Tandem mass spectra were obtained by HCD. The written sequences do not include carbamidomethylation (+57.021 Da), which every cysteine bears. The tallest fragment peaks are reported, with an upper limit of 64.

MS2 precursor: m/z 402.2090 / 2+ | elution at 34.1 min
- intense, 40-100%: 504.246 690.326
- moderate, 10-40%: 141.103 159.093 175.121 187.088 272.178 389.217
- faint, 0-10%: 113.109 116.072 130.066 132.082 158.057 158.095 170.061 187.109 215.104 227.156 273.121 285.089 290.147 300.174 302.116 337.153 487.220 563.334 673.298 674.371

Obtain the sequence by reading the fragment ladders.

The neutral mass of the precursor (m/z 402.2090, 2+) is 802.403 Da.

y series read C-terminus first; origin at water plus a proton (19.018):
y1 175.121: +156.103 = R
y2 290.147: +115.026 = D
y3 389.217: +99.070 = V
y4 504.246: +115.029 = D
y5 690.326: +186.080 = W
Beyond the last y ion, up to the whole peptide (MH+): 113.08 = L/I

The peptide matched here is LWDVDR; its mass is calculated as 802.397 Da. These steps cannot tell L from I.

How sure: secure
Peak annotations:
y1 175.121
y2 290.147
y3 389.217
y4 504.246
y5 690.326
b2 300.174
y1-NH3 158.095
y2-NH3 273.121
y4-NH3 487.220
y5-NH3 673.298
y5-NH3 2+ 337.153
a2 272.178
int. DV-CO 187.109
int. DV 215.104
int. WD 302.116
imm(W) 159.093